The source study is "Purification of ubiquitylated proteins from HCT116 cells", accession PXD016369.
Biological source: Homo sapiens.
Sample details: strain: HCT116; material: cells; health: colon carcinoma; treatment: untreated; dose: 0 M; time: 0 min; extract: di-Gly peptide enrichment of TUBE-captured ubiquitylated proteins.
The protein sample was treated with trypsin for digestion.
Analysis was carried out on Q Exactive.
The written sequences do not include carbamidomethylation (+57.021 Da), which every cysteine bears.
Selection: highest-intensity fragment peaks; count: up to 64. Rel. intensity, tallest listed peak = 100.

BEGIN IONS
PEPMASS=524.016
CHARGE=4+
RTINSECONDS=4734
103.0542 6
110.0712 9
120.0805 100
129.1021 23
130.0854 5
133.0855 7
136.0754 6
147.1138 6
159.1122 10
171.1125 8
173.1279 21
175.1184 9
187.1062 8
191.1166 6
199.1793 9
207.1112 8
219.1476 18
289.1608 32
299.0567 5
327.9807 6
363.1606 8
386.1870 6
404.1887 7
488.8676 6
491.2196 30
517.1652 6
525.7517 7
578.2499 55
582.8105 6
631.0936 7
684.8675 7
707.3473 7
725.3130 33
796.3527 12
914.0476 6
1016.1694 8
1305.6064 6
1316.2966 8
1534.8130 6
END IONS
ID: FVGHTK(gg)DVLSVAFSSDNR
Reliability: high
Chemical formula: C91H141N27O30
Backbone bonds with an ion: 7 of 17
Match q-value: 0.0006
Measured neutral mass: 2092.035 Da
Residues the ladder does not order: F1-V11
Annotated peaks:
175.1184 → y1
289.1608 → y2
404.1887 → y3
491.2196 → y4
578.2499 → y5
725.3130 → y6
363.1606 → y6++
796.3527 → y7
684.8675 → b12++
219.1476 → a2
159.1122 → internal SV-CO
171.1125 → internal VA
187.1062 → internal SV
110.0712 → H immonium
120.0805 → F immonium